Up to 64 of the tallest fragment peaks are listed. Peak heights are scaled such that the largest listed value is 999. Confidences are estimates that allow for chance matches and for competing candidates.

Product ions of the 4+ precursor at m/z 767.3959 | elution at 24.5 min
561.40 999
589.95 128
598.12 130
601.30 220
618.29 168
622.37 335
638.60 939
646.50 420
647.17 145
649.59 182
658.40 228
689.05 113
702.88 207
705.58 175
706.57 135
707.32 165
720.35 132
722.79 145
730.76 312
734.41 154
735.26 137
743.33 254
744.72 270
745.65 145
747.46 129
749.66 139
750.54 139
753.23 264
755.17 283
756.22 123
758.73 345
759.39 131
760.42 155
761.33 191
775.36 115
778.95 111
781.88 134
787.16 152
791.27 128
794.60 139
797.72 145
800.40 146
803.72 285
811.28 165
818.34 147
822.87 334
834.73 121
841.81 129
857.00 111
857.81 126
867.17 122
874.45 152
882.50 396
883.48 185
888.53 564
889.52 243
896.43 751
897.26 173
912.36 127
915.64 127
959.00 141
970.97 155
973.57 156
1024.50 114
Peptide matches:
  (+229.16)-GDRGENGSP(+15.99)GAP(+15.99)GAPGHP(+15.99)GPP(+15.99)GPVGPAGK(+229.16) (confidence 25%)
  (+229.16)-GDRGENGSP(+15.99)GAP(+15.99)GAP(+15.99)GHPGPP(+15.99)GPVGPAGK(+229.16) (confidence 15%)
  (+229.16)-GDRGENGSP(+15.99)GAPGAP(+15.99)GHP(+15.99)GPP(+15.99)GPVGPAGK(+229.16) (confidence 15%)
The doubt is over which residue is modified.
Fragment matches (best match):
561.40 → y10(2+)
601.30 → y4
622.37 → b11(2+)
646.50 → y12(2+)
658.40 → y5
822.87 → b25(3+)
888.53 → b17(2+)
973.57 → b19(2+)
1024.50 → y9

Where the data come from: Organism: Homo sapiens. The proteins had been digested by trypsin. The spectra come from Orbitrap Fusion, and fragmentation was by CID. Fragment m/z values are accurate only to about 0.5.